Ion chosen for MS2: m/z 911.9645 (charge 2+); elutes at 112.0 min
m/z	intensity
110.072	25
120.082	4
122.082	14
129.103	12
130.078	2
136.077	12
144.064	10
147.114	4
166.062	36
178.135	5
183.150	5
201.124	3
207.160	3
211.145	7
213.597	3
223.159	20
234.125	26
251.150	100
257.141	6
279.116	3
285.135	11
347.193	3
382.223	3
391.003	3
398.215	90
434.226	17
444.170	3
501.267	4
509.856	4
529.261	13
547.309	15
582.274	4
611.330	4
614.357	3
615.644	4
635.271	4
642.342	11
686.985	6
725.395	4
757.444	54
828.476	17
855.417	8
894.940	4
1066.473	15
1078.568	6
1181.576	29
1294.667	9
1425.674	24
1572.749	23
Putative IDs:
* IHFMLCSYAPIISAEK | 0.99
Theoretical neutral mass: 1821.9157 Da
Error: -0.7 ppm
Intensity explained: 76%
Bond coverage: 13 of 15
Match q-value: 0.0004
Marked peaks:
mz,ion
251.150,b2
398.215,b3
757.444,y7
1181.576,y11
110.072,imm(H)
1572.749,y14
223.159,a2
434.226,y4
828.476,y8
547.309,y5
1066.473,b9
529.261,b4
136.077,imm(Y)
129.103,y1-H2O
285.135,HF internal
642.342,b5
1294.667,y12
855.417,y15++
211.145,PI internal
1078.568,y10
257.141,HF-CO internal
183.150,PI-CO internal
120.082,imm(F)
147.114,y1
582.274,b10++
201.124,IS internal
347.193,y3
279.116,FM internal

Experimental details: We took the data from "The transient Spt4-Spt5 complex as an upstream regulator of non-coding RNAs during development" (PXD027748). The sample was prepared from Paramecium tetraurelia. The peptides come from proteins digested with trypsin. These spectra were measured on Q Exactive.